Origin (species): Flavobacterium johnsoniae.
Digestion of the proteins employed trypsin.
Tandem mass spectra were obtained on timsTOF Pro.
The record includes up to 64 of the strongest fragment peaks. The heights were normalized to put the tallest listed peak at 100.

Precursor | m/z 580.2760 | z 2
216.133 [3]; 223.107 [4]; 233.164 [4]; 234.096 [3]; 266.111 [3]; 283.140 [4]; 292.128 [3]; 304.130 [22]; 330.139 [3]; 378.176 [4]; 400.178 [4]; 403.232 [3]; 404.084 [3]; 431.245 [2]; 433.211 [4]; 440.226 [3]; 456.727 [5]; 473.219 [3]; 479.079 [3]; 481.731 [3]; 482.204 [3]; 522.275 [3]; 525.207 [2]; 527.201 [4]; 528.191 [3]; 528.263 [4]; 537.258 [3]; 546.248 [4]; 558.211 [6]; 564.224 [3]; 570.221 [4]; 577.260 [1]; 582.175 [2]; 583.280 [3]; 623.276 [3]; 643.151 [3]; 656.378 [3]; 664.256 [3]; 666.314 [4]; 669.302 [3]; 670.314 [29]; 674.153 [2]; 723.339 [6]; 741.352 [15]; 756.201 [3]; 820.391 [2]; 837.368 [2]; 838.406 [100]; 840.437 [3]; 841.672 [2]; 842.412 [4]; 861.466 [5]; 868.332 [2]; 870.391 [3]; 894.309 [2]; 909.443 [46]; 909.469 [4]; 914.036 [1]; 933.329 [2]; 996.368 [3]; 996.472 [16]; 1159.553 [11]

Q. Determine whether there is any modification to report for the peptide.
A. No, there is none to report.

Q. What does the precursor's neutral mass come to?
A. With 1.00728 as the proton mass, (m/z − 1.00728) × 2 = 1158.537 Da.

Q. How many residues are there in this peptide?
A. 11 amino acid residues.

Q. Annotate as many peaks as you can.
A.
838.41  y8
909.44  y9
670.31  y6
304.13  b3-H2O
996.47  y10
741.35  y7
723.34  y7-H2O
223.11  a2
283.14  y5-H2O²⁺
583.28  y5
820.39  y8-H2O
577.26  b6

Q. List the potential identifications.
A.
  YSAPASGSYTR: 99%

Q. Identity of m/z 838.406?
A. mz=838.406; ion=y8; description=the last 8 residues (PASGSYTR), charge 1+

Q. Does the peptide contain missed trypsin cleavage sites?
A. No site was missed.